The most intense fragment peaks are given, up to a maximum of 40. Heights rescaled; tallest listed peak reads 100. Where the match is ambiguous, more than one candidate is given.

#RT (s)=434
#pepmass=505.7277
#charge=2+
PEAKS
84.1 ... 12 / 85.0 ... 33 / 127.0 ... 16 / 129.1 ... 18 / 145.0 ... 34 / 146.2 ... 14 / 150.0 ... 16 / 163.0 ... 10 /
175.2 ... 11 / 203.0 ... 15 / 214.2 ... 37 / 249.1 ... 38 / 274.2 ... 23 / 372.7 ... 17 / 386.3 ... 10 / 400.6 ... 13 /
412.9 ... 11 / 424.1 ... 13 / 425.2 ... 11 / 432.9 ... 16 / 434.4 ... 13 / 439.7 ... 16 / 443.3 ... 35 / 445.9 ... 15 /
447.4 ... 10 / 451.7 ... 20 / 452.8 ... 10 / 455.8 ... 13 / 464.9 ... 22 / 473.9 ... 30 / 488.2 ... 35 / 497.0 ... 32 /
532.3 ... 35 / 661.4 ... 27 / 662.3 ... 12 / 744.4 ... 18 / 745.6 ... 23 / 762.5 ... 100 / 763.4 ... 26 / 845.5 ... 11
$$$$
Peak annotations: y6 (762.5), b2 (249.1), y4 (532.3), p-H2O++ (497.0), y5 (661.4), y6 M+1 (763.4), y2 (274.2), y5 M+1 (662.3), y1 (175.2)
Ranking:
- TM(ox)TEEEVR	99%
Formula: C39H67N11O18S; Matched intensity: 35%; Bond coverage: 5 of 7; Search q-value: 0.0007; From protein: RNA recognition motif-containing protein (TGRH88_020920, A0A7J6KFS7); Protein positions: 288-295; Organism: Toxoplasma gondii; Neutral mass: 1009.441 Da

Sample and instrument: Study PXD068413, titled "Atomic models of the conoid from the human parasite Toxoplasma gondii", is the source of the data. The sample under study is from Toxoplasma gondii. Proteins were digested with trypsin. The instrument in this experiment was Orbitrap Eclipse. Fragment masses are of low resolution, good to about 0.5 m/z.